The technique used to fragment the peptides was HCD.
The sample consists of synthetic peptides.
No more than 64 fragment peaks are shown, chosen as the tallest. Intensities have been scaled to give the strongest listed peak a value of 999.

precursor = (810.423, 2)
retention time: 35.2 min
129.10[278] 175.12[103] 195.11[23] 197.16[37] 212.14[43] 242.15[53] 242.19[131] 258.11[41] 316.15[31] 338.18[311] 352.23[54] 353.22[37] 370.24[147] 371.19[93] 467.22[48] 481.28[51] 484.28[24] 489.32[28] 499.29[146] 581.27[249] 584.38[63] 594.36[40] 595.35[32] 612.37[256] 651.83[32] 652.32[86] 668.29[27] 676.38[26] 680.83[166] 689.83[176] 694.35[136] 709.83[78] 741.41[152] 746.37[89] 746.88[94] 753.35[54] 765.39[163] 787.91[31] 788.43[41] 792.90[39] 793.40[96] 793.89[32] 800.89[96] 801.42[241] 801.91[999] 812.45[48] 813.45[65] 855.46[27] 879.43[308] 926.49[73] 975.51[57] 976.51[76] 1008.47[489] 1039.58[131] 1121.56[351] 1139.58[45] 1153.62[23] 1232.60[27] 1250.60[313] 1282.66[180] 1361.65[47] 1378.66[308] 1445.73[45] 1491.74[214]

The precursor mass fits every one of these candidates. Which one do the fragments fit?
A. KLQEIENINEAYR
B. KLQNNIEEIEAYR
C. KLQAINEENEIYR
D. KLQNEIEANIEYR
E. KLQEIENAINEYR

E (KLQEIENAINEYR).

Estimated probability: 0.99
Peak identities: 175.12 = y1 | 242.15 = LQ internal | 242.19 = b2 | 258.11 = QE internal | 338.18 = y2 | 352.23 = b3-H2O | 353.22 = b3-NH3 | 370.24 = b3 | 371.19 = LQE internal | 467.22 = y3 | 481.28 = b4-H2O | 484.28 = LQEI internal | 499.29 = b4 | 581.27 = y4 | 584.38 = a5 | 594.36 = b5-H2O | 595.35 = b5-NH3 | 612.37 = b5 | 680.83 = y11-H2O 2+ | 689.83 = y11 2+ | 694.35 = y5 | 741.41 = b6 | 746.37 = y12 2+ | 746.88 = y12 2+ isotope | 765.39 = y6 | 801.42 = prec-H2O 2+ | 801.91 = prec-NH3 2+ | 855.46 = b7 | 879.43 = y7 | 926.49 = b8 | 1008.47 = y8 | 1039.58 = b9 | 1121.56 = y9 | 1153.62 = b10 | 1232.60 = y10-H2O | 1250.60 = y10 | 1282.66 = b11 | 1378.66 = y11 | 1445.73 = b12 | 1491.74 = y12